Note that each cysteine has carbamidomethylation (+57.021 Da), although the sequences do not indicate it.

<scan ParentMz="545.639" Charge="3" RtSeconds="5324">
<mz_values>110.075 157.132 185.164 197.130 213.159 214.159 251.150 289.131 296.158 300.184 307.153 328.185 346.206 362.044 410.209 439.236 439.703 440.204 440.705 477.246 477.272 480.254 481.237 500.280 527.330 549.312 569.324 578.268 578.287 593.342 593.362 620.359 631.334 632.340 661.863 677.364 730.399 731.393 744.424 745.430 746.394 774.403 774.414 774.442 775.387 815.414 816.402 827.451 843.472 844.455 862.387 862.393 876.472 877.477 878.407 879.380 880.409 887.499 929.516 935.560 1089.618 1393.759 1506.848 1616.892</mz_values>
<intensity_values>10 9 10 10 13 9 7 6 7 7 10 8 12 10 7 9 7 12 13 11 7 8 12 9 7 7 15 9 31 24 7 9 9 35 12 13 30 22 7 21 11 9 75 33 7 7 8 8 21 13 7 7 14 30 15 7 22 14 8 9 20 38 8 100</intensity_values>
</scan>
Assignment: QLANALHLPVTGICK, probability 99%
Modified residues: only the fixed ones
Calculated monoisotopic mass: 1633.8974 Da
Share of listed intensity explained: 28%
Backbone bonds with an ion: 8 of 14
Measured neutral mass: 1633.895 Da
Residues the ladder does not order: N4-A5, L6-H7, V10-T11, G12-K15
Interpreted peaks: 477.246 (y(4)), 677.364 (y(6)), 774.414 (y(7)), 887.499 (y(8)), 569.324 (y(10)^2), 661.863 (y(12)^2), 1393.759 (y(13)), 1506.848 (y(14)), 289.131 (y(2)-H2O), 296.158 (b(3)-NH3), 480.254 (b(5)-H2O), 481.237 (b(5)-NH3), 593.342 (b(6)-H2O), 730.399 (b(7)-H2O)

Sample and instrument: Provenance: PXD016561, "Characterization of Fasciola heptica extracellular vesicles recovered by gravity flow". Sample origin: Fasciola hepatica. The digesting enzyme was trypsin.